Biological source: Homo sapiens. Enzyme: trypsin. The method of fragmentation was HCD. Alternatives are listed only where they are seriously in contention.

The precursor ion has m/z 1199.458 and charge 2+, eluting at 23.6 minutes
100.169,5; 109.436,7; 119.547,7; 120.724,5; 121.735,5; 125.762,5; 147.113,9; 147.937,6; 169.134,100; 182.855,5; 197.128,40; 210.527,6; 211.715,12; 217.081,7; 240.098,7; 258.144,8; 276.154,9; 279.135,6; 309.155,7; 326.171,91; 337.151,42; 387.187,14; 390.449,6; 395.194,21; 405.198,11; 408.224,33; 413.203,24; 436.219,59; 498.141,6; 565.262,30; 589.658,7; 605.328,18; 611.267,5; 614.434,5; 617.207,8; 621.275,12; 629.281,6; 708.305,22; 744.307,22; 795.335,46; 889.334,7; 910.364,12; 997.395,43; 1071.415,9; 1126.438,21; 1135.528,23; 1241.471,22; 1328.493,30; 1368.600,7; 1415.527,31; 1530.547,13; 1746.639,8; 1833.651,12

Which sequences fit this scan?
(pyro)-QQPVESSEDSSDESDSSSEEEK
Probability correct: 0.99

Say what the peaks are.
147.113	y1
169.134	internal-PV-28
197.128	internal-PV
217.081	internal-ES
240.098	b2
258.144	y2-18
276.154	y2
309.155	a3
326.171	internal-PVE
337.151	b3
387.187	y3-18
405.198	y3
408.224	a4
413.203	internal-PVES
436.219	b4
565.262	b5
621.275	y5
629.281	internal-PVESSE
708.305	y6
795.335	y7
910.364	y8
997.395	y9
1126.438	y10
1241.471	y11
1328.493	y12
1415.527	y13
1530.547	y14
1746.639	y16
1833.651	y17

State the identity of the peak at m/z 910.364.
m/z 910.364 is labelled y8, which refers to the last 8 residues (DSSSEEEK), charge 1+.

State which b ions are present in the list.
b2, b3, b4 and b5.

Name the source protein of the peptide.
Nucleolar and coiled-body phosphoprotein 1 (NOLC1, Q14978), residues 316 to 337.